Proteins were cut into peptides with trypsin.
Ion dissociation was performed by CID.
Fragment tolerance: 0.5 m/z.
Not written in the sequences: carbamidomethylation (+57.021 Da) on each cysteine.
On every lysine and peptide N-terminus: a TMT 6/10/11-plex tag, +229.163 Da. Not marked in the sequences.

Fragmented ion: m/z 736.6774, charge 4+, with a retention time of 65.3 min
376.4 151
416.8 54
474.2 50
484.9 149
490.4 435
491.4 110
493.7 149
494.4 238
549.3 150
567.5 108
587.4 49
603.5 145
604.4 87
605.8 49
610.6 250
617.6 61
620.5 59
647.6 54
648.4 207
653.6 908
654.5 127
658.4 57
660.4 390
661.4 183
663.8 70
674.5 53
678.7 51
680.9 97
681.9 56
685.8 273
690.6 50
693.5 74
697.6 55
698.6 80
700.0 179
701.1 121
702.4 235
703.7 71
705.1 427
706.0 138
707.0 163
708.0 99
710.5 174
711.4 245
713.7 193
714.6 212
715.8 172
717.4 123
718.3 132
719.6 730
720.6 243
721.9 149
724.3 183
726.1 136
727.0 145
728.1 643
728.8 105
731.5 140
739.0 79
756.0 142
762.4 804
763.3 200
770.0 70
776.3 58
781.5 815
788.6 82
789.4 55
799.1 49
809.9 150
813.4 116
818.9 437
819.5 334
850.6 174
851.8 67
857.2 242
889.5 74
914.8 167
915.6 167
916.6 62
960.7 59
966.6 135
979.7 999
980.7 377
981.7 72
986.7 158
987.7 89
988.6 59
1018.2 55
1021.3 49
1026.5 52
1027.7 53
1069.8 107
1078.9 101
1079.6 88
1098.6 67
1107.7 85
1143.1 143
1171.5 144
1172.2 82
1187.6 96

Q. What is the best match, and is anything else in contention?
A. KAESKEPIEEEPTGAGLNK, 99%

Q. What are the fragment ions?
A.
y1 376.4
y2 490.4
y2 isotope 491.4
b1 587.4
y3 603.5
b11+++ 653.6
b2 658.4
y4 660.4
y4 isotope 661.4
b6++ 680.9
b13+++ 719.6
y5 731.5
b15+++ 762.4
b16+++ 781.5
y6 788.6
b17+++ 818.9
b9++ 850.6
y14++ or b18+++ 857.2
y7 889.5
b11++ 979.7
y8 986.7
y8 isotope 987.7
b13++ or y16++ 1078.9
b16++ 1171.5

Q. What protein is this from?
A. Splicing regulator SDE2 (SDE2, Q6IQ49), residues 323 to 341.

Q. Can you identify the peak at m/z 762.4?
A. The peak at m/z 762.4 is the ion b15+++, which here means the first 15 residues (KAESKEPIEEEPTGA), charge 3+.